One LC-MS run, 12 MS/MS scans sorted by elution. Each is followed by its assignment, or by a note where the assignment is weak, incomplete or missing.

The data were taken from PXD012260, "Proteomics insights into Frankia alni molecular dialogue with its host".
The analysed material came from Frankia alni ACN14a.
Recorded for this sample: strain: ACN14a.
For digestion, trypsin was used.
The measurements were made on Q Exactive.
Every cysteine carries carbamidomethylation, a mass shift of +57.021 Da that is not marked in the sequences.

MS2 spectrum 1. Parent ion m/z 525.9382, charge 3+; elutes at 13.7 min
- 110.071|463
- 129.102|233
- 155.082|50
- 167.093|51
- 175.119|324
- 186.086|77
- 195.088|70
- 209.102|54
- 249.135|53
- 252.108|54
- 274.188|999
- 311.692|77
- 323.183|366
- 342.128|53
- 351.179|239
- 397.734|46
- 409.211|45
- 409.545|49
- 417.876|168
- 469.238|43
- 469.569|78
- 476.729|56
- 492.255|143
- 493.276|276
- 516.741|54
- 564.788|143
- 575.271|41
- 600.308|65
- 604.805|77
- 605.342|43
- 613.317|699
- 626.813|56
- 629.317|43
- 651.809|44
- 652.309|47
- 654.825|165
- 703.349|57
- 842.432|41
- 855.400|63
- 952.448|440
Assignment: VGGHPPGGVRDSADVR
Assignment confidence: probable, 90%
Peak annotations: 110.071 (imm. H), 129.102 (a2), 155.082 (PG internal), 167.093 (GH-CO internal), 175.119 (y1), 195.088 (GH internal), 252.108 (GGH internal), 274.188 (y2), 323.183 (a4), 351.179 (b4), 564.788 (y11++), 604.805 (y12-NH3++), 613.317 (y12++), 651.809 (b14++), 652.309 (b14++ isotope)

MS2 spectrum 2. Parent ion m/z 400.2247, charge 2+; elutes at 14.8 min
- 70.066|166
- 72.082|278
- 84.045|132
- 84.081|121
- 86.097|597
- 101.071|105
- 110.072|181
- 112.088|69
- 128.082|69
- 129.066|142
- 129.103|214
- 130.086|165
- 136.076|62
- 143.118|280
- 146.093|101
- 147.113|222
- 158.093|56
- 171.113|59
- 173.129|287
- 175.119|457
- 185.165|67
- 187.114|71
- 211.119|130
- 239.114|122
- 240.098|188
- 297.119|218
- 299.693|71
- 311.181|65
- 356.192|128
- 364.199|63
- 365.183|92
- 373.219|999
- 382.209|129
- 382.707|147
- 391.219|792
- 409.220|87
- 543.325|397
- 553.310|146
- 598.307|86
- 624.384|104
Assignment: QQGIPTR
Assignment confidence: probable, 95%
Peak annotations: 70.066 (imm. P), 84.045 (imm. Q-NH3), 86.097 (imm. L/I), 101.071 (a1), 112.088 (imm. R-NH3), 143.118 (GI-CO internal), 158.093 (y1-NH3), 171.113 (GI internal), 175.119 (y1), 239.114 (b2-H2O), 240.098 (b2-NH3), 297.119 (b3-NH3), 356.192 (y3-NH3), 373.219 (y3), 391.219 (parent-H2O++), 409.220 (b4-H2O), 543.325 (y5)

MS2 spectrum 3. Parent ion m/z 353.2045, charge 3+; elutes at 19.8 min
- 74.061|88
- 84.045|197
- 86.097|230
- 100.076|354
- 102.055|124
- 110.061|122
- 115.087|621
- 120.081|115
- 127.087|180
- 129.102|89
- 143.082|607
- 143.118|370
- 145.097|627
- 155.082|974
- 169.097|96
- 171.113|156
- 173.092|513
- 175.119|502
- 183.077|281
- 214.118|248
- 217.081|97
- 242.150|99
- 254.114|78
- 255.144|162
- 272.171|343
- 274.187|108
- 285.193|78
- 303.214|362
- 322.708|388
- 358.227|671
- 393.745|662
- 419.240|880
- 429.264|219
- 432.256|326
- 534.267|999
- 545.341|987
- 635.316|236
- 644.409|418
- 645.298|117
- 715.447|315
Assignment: EAAAAVLEKR
Assignment confidence: confident, 99%
Peak annotations: 84.045 (imm. E-H2O), 86.097 (imm. L/I), 102.055 (a1), 115.087 (AA-CO internal), 143.082 (AA internal), 143.118 (AV-CO internal), 171.113 (AV internal), 173.092 (a2), 175.119 (y1), 183.077 (b2-H2O), 214.118 (AAA internal), 242.150 (AAV internal), 254.114 (b3-H2O), 303.214 (y2), 322.708 (y5++), 358.227 (y6++), 393.745 (y7++), 429.264 (y8++), 432.256 (y3), 545.341 (y4), 644.409 (y5), 715.447 (y6)

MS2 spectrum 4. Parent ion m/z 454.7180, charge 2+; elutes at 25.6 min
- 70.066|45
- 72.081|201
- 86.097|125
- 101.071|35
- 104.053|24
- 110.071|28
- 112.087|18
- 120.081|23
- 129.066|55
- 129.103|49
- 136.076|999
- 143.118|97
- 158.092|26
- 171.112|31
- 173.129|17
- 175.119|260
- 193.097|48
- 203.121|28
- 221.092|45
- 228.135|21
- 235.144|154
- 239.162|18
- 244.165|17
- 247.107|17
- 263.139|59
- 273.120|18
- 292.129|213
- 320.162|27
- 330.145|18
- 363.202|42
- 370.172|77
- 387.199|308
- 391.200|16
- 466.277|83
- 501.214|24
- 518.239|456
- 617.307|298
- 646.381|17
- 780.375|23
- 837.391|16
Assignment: AGYVMPDR
Assignment confidence: confident, 99%
Peak annotations: 70.066 (imm. P), 72.081 (imm. V), 101.071 (a2), 104.053 (imm. M), 112.087 (imm. R-NH3), 129.066 (b2), 136.076 (imm. Y), 158.092 (y1-NH3), 175.119 (y1), 193.097 (GY-CO internal), 221.092 (GY internal), 235.144 (YV-CO internal), 263.139 (YV internal), 273.120 (y2-NH3), 292.129 (b3), 320.162 (GYV internal), 363.202 (a4), 370.172 (y3-NH3), 387.199 (y3), 391.200 (b4), 501.214 (y4-NH3), 518.239 (y4), 617.307 (y5), 780.375 (y6), 837.391 (y7)

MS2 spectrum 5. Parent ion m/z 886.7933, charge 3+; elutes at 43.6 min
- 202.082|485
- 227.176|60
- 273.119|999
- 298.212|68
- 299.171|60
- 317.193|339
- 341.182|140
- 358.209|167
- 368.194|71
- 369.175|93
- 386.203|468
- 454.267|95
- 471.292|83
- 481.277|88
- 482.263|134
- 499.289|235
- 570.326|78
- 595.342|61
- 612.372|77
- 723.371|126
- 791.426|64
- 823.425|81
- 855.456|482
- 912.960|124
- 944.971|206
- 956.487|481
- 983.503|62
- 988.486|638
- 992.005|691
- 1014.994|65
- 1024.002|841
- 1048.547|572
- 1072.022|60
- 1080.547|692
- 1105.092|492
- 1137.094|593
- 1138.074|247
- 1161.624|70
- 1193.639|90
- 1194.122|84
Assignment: SNAILLASDGATVGVGM(ox)GQVNRVDAAR
Assignment confidence: probable, 90%
Peak annotations: 202.082 (b2), 227.176 (IL internal), 273.119 (b3), 298.212 (AIL internal), 299.171 (NAI internal), 317.193 (y3), 358.209 (a4), 368.194 (b4-H2O), 369.175 (b4-NH3), 386.203 (b4), 471.292 (a5), 481.277 (b5-H2O), 482.263 (b5-NH3), 499.289 (b5), 595.342 (b6-NH3), 612.372 (b6), 723.371 (y14++), 791.426 (y16-CH4SO++), 823.425 (y16++), 944.971 (y19++), 956.487 (y20-CH4SO++), 988.486 (y20++), 992.005 (y21-CH4SO++), 1014.994 (y21-H2O++), 1024.002 (y21++), 1048.547 (y22-CH4SO++), 1080.547 (y22++), 1105.092 (y23-CH4SO++), 1137.094 (y23++), 1161.624 (y24-CH4SO++), 1193.639 (y24++)

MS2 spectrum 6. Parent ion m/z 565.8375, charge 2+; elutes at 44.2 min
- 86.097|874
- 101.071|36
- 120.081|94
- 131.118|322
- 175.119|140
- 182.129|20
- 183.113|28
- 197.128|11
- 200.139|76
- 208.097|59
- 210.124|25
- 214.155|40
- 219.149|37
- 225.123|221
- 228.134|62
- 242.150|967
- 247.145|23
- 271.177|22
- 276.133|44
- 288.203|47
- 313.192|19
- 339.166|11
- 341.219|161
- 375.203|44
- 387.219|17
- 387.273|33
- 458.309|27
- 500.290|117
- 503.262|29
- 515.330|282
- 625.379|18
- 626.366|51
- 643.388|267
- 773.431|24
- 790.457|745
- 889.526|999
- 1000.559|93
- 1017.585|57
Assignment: IQVFQGAVIR
Assignment confidence: confident, 99%
Peak annotations: 86.097 (imm. L/I), 101.071 (imm. Q), 120.081 (imm. F), 175.119 (y1), 200.139 (QV-CO internal), 214.155 (a2), 219.149 (VF-CO internal), 225.123 (b2-NH3), 228.134 (QV internal), 242.150 (b2), 247.145 (VF internal), 271.177 (y2-NH3), 276.133 (FQ internal), 288.203 (y2), 341.219 (b3), 375.203 (QVF internal), 387.219 (y7-NH3++), 387.273 (y3), 458.309 (y4), 503.262 (QVFQ internal), 515.330 (y5), 626.366 (y6-NH3), 643.388 (y6), 773.431 (y7-NH3), 790.457 (y7), 889.526 (y8), 1000.559 (y9-NH3), 1017.585 (y9)

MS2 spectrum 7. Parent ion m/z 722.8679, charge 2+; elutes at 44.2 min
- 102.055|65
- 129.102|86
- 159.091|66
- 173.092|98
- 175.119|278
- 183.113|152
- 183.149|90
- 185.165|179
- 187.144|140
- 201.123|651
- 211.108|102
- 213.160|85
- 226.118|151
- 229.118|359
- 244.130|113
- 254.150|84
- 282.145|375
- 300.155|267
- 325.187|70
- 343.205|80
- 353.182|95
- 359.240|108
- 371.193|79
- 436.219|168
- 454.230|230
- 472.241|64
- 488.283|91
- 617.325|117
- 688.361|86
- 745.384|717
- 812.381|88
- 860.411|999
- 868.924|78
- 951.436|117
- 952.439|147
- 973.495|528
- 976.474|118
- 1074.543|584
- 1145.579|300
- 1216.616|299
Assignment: EVAATIDGAEEALR
Assignment confidence: confident, 99%
Peak annotations: 102.055 (a1), 173.092 (AT internal), 175.119 (y1), 201.123 (a2), 211.108 (b2-H2O), 226.118 (AAT-H2O internal), 229.118 (b2), 244.130 (AAT internal), 282.145 (b3-H2O), 300.155 (b3), 353.182 (b4-H2O), 359.240 (y3), 371.193 (b4), 454.230 (b5-H2O), 472.241 (b5), 488.283 (y4), 617.325 (y5), 688.361 (y6), 745.384 (y7), 860.411 (y8), 973.495 (y9), 1074.543 (y10), 1145.579 (y11), 1216.616 (y12)

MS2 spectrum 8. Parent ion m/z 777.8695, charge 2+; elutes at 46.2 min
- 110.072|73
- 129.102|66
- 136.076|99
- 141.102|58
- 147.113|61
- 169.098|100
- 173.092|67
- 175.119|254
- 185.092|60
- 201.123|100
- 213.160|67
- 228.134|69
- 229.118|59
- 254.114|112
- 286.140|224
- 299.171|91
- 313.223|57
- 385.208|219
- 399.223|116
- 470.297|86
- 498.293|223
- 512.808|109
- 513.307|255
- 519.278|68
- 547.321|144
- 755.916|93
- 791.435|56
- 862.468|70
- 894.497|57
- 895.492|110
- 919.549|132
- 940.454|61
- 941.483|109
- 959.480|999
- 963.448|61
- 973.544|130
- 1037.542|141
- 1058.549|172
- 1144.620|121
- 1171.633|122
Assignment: MDPSSPYAM(ox)ASLLR
Assignment confidence: possible, 60%
Peak annotations: 136.076 (imm. Y), 175.119 (y1), 519.278 (y9++), 973.544 (y9-CH4SO), 1037.542 (y9)
Probable second peptide in the scan: ADVVLVPAEDGTITR/2 at m/z 778.42, with 286.140 (b3), 385.208 (b4), 498.293 (b5), 547.321 (y5), 894.497 (b9), 959.480 (y9), 1058.549 (y10), 1171.633 (y11)

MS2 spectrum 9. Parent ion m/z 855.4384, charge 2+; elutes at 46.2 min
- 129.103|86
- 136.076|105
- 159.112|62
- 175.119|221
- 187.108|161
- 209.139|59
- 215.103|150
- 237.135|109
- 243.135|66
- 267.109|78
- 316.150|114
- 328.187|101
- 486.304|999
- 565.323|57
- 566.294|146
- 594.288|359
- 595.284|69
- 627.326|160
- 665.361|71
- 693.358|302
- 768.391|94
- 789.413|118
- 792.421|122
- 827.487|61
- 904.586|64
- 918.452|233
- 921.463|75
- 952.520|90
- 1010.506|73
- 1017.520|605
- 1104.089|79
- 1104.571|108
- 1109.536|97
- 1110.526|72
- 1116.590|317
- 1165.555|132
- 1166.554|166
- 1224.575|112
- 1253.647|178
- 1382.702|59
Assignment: DVLEHVVETSDPTLR
Assignment confidence: confident, 99%
Peak annotations: 175.119 (y1), 187.108 (a2), 209.139 (HV-CO internal), 215.103 (b2), 237.135 (HV internal), 243.135 (LE internal), 267.109 (EH internal), 328.187 (b3), 486.304 (y4), 566.294 (a5), 594.288 (b5), 627.326 (y11++), 665.361 (a6), 693.358 (b6), 768.391 (b14++), 789.413 (y7), 792.421 (b7), 918.452 (y8), 921.463 (b8), 1017.520 (y9), 1116.590 (y10), 1224.575 (b11), 1253.647 (y11), 1382.702 (y12)

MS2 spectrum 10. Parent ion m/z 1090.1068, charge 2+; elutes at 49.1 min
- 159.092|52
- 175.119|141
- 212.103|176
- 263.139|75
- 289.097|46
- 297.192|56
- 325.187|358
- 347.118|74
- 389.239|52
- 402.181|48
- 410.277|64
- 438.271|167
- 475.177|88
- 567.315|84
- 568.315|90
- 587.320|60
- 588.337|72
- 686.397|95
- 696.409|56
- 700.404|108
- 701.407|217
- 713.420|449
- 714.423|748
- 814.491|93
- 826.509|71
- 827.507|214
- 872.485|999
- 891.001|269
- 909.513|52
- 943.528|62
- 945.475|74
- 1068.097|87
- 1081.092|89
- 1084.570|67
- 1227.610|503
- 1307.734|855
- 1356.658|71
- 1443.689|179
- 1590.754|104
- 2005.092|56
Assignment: VLADTVAAVRVPDPAVTVTER
Assignment confidence: possible, 60%
Peak annotations: 175.119 (y1), 587.320 (y5-H2O), 872.485 (y8), 891.001 (y17++), 1084.570 (y10), 1307.734 (b13), 2005.092 (b20)
Probable second peptide in the scan: WCQLFSEPNAGSDAAAVQAR/2 at m/z 1089.50, with 347.118 (b2), 475.177 (b3), 686.397 (y7), 945.475 (y10), 1227.610 (y13), 1356.658 (y14), 1443.689 (y15), 1590.754 (y16)

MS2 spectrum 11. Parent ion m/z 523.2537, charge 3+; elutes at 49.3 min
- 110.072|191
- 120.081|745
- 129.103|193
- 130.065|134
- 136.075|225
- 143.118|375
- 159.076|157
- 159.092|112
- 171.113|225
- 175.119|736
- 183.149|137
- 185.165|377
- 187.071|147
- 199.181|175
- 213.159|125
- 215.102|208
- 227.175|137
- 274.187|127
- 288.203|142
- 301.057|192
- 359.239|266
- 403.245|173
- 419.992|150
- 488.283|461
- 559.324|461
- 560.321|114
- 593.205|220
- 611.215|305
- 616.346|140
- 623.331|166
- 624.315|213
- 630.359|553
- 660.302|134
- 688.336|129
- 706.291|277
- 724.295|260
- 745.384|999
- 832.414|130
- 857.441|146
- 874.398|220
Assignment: M(ox)SM(ox)TGALVDAAEALR
Assignment confidence: confident, 99%
Peak annotations: 159.076 (TG internal), 175.119 (y1), 185.165 (LV-CO internal), 187.071 (DA internal), 213.159 (LV internal), 215.102 (VD internal), 288.203 (y2), 359.239 (y3), 488.283 (y4), 559.324 (y5), 593.205 (b6-H2O), 611.215 (b6), 630.359 (y6), 660.302 (b7-CH4SO), 706.291 (b7-H2O), 724.295 (b7), 745.384 (y7), 874.398 (b9-CH4SO)

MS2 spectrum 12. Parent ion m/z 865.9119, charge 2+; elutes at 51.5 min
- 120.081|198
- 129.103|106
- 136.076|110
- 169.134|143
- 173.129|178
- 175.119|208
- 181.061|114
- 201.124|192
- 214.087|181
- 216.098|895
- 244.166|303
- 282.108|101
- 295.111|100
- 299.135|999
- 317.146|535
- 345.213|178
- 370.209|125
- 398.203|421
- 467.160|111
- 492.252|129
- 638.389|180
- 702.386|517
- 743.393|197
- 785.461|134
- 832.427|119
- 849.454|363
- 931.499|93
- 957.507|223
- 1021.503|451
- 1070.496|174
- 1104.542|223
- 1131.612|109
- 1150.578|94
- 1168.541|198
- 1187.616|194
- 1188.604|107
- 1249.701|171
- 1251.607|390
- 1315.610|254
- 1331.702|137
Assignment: SQTVFM(ox)GDFPLM(ox)TPK
Assignment confidence: confident, 99%
Peak annotations: 120.081 (imm. F), 129.103 (y1-H2O), 173.129 (TV-CO internal), 201.124 (TV internal), 216.098 (b2), 244.166 (y2), 295.111 (FM(ox) internal), 299.135 (b3-H2O), 317.146 (b3), 345.213 (y3), 398.203 (b4-H2O), 467.160 (FM(ox)GD internal), 492.252 (y4), 638.389 (y6-CH4SO), 702.386 (y6), 785.461 (y7-CH4SO), 832.427 (y7-NH3), 849.454 (y7), 957.507 (y9-CH4SO), 1021.503 (y9), 1104.542 (y10-CH4SO), 1168.541 (y10), 1251.607 (y11-CH4SO), 1315.610 (y11)